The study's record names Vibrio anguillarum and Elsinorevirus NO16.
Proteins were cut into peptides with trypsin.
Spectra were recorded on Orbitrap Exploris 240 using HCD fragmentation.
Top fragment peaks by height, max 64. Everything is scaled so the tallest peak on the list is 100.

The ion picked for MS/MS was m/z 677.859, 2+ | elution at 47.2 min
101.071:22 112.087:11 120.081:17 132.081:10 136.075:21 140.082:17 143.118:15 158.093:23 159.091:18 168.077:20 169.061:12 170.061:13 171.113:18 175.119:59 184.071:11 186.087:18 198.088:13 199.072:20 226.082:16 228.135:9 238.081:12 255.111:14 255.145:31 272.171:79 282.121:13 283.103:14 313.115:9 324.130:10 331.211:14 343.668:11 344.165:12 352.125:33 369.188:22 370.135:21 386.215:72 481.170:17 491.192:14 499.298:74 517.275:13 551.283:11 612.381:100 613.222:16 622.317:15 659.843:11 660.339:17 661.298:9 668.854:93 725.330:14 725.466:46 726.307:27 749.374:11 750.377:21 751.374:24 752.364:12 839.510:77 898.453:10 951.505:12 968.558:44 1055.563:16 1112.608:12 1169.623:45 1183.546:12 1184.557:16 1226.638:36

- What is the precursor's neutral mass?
  M = (m/z − 1.00728) × 2 = 1353.703 Da.

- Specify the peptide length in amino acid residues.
  13 residues long.

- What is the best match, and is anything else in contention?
  QGGGSENLLINPR (confident)

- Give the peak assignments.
  101.07  a1
112.09  imm(R-NH3)
158.09  a2
168.08  b2-H2O
169.06  b2-NH3
175.12  y1
186.09  b2
226.08  b3-NH3
228.14  internal NL
255.15  y2-NH3
272.17  y2
282.12  b4-H2O
283.10  b4-NH3
369.19  y3-NH3
370.14  b5-NH3
386.22  y3
499.30  y4
612.38  y5
613.22  b7-NH3
668.85  p-H2O²⁺
725.47  y6
726.31  b8-NH3
839.51  y7
968.56  y8
1112.61  y10
1169.62  y11
1226.64  y12

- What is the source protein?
  Uncharacterized protein (EAY07_15825, A0AAW4ALV7, Vibrio anguillarum), residues 20 to 32 (other genes whose proteins hold it: 2).